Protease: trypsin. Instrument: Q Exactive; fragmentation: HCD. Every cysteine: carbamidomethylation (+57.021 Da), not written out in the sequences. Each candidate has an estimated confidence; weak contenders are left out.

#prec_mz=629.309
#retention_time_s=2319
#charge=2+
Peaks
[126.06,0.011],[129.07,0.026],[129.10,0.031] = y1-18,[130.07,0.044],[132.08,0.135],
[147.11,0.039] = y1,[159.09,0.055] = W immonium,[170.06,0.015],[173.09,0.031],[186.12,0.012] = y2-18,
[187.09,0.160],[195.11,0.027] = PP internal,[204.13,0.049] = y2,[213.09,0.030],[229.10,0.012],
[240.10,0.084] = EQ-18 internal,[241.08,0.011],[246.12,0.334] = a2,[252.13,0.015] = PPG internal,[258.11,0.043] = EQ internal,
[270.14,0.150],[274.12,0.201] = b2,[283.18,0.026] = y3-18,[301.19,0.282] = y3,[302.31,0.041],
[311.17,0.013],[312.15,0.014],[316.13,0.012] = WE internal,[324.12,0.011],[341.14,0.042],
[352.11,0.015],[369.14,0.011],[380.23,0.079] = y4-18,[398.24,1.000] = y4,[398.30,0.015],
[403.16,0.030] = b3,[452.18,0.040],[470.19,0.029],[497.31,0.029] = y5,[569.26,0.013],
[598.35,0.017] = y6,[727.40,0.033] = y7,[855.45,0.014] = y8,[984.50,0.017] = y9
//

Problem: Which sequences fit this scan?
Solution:
1) SWEQETVPPGK [almost certain]

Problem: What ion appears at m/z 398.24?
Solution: mz=398.24; ion=y4; description=the last 4 residues (PPGK), charge 1+